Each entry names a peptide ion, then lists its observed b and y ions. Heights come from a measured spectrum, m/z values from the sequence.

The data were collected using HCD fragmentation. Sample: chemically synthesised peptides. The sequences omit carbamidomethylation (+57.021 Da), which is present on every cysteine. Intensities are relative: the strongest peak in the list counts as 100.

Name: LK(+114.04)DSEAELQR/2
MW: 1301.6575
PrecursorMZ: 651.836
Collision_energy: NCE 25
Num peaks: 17
175.119 4 y1
303.178 5 y2
356.229 17 b2
416.262 9 y3
471.256 9 b3
545.304 6 y4
595.294 37 y9++
616.341 15 y5
687.331 4 b5
745.384 5 y6
758.368 2 b6
832.416 27 y7
887.411 5 b7
947.443 100 y8
1000.495 4 b8
1128.553 3 b9
1189.581 2 y9

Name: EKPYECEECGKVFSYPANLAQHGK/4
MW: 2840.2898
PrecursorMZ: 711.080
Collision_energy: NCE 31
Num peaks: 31
147.113 15 y1
204.134 16 y2
258.145 9 b2
270.648 4 y5++
327.190 4 y6++
341.193 59 y3
384.212 10 y7++
468.257 74 y9++
469.252 37 y4
518.261 9 b4
540.289 100 y5
549.788 4 y10++
593.304 3 y11++
641.739 3 b10++
647.304 15 b5
653.373 50 y6
716.373 7 y13++
767.416 84 y7
838.453 43 y8
862.058 19 y22+++
872.371 16 b14++
935.506 97 y9
953.467 7 y17++
953.903 24 b15++
1065.419 6 b8
1098.569 13 y10
1162.525 6 y20++
1185.601 10 y11
1225.450 4 b9
1282.471 6 b10
1332.670 7 y12

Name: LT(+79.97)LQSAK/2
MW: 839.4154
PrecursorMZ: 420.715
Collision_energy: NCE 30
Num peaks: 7
147.113 37 y1
218.150 21 y2
295.105 10 b2
305.182 84 y3
433.241 59 y4
546.325 100 y5
727.339 9 y6

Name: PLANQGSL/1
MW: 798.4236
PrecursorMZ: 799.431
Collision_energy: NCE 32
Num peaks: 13
132.102 3 y1
211.144 70 b2
219.134 6 y2
276.155 2 y3
282.181 63 b3
396.224 100 b4
404.214 25 y4
518.257 25 y5
524.283 60 b5
581.304 10 b6
589.294 15 y6
668.336 15 b7
702.378 5 y7

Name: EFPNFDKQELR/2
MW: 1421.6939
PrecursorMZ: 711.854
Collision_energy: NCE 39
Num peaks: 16
175.119 49 y1
277.118 8 b2
288.203 62 y2
337.203 6 y5++
394.717 3 y6++
417.246 15 y3
468.251 13 y7++
488.214 2 b4
525.272 16 y8++
545.304 32 y4
573.799 23 y9++
673.399 100 y5
788.426 57 y6
935.495 62 y7
1049.537 58 y8
1146.590 60 y9

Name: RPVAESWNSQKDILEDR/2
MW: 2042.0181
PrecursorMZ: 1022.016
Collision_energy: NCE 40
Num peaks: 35
175.119 100 y1
254.161 5 b2
290.146 47 y2
353.230 4 b3
419.188 8 y3
424.267 4 b4
470.735 2 b8++
514.251 3 b9++
532.273 12 y4
553.309 17 b5
640.341 7 b6
645.357 67 y5
699.842 24 b12++
745.865 1 y12++
756.384 3 b13++
760.384 10 y6
810.387 2 y13++
826.421 11 b7
888.479 4 y7
895.439 4 y15++
940.464 11 b8
1016.537 3 y8
1027.496 8 b9
1103.569 5 y9
1155.554 17 b10
1217.612 6 y10
1283.649 6 b11
1398.676 21 b12
1403.691 5 y11
1490.723 7 y12
1619.766 2 y13
1690.803 3 y14
1753.887 3 b15
1868.914 4 b16
1886.924 4 y16

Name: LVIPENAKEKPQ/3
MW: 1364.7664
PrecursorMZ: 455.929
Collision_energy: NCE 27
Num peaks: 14
213.160 20 b2
244.129 7 y2
372.224 1 y3
407.725 3 y7++
472.246 3 y8++
501.267 2 y4
520.772 100 y9++
577.314 67 y10++
626.848 6 y11++
629.362 2 y5
700.399 2 y6
814.442 4 y7
943.484 3 y8
1040.537 3 y9

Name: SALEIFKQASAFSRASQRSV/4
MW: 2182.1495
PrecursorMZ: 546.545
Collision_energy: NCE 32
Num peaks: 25
118.086 3 y1
159.076 30 b2
272.160 15 b3
401.203 9 b4
445.744 8 y8++
459.258 2 b8++
508.274 21 y14+++
514.287 3 b5
519.278 19 y9++
554.797 20 y10++
557.297 34 y15+++
576.310 2 y5
594.992 44 y16+++
598.313 48 y11++
633.831 60 y12++
638.006 69 y17+++
647.347 5 y6
675.701 100 y18+++
689.364 12 b19+++
697.860 94 y13++
699.380 16 y19+++
761.908 52 y14++
835.442 55 y15++
891.984 17 y16++
956.505 6 y17++

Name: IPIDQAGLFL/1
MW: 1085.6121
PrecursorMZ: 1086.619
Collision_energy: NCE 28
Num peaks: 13
211.144 12 b2
279.170 6 y2
324.228 5 b3
439.255 19 b4
449.276 1 y4
520.313 3 y5
567.314 44 b5
638.351 55 b6
648.372 8 y6
695.372 100 b7
808.456 78 b8
955.525 46 b9
973.535 24 y9

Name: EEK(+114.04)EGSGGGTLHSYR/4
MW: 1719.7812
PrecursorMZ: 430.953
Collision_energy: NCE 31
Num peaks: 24
175.119 9 y1
259.092 2 b2
281.640 28 y4++
297.487 2 y8+++
316.495 1 y9+++
338.182 25 y2
345.505 3 y10+++
388.706 12 y6++
417.217 32 y7++
425.214 64 y3
445.728 57 y8++
474.238 100 y9++
488.239 2 y13+++
501.230 3 b3
516.230 2 b14+++
517.754 30 y10++
531.253 1 y14+++
546.265 26 y11++
562.273 72 y4
675.357 21 y5
776.405 5 y6
833.426 6 y7
890.448 4 y8
947.469 4 y9

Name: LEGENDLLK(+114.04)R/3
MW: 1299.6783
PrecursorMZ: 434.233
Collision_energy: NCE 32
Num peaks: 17
175.119 27 y1
243.134 17 b2
265.674 2 y3++
300.155 4 b3
322.216 2 y4++
379.730 2 y5++
417.257 52 y2
429.198 6 b4
436.751 1 y6++
501.272 2 y7++
530.341 100 y3
543.241 3 b5
643.425 28 y4
658.268 14 b6
758.452 21 y5
872.495 17 y6
1001.537 2 y7

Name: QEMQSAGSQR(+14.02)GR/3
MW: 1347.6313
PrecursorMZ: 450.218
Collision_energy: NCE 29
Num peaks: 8
258.108 3 b2
337.688 15 y6++
373.207 28 y7++
389.149 3 b3
416.723 100 y8++
480.752 55 y9++
546.272 83 y10++
610.794 21 y11++

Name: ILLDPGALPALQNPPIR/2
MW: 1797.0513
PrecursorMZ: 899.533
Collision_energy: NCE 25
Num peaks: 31
175.119 3 y1
227.175 38 b2
340.259 6 b3
385.256 2 y3
455.286 31 b4
482.309 20 y4
503.296 3 y9++
552.339 2 b5
559.838 3 y10++
596.352 8 y5
609.361 3 b6
672.393 96 y13++
680.398 28 b7
724.410 7 y6
729.907 12 y14++
786.449 5 y15++
793.482 48 b8
837.494 3 y7
842.991 2 y16++
890.535 3 b9
908.531 3 y8
1005.584 100 y9
1074.656 1 b11
1118.668 17 y10
1189.705 3 y11
1202.714 2 b12
1246.727 5 y12
1316.757 3 b13
1343.779 35 y13
1458.806 7 y14
1571.890 2 y15

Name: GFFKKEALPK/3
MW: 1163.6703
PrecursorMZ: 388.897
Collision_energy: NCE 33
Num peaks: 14
147.113 45 y1
205.097 11 b2
244.166 100 y2
343.216 2 y6++
357.250 8 y3
407.263 18 y7++
428.287 11 y4
480.797 21 y8++
554.332 3 y9++
557.329 16 y5
685.424 39 y6
737.398 3 b6
808.435 4 b7
813.519 6 y7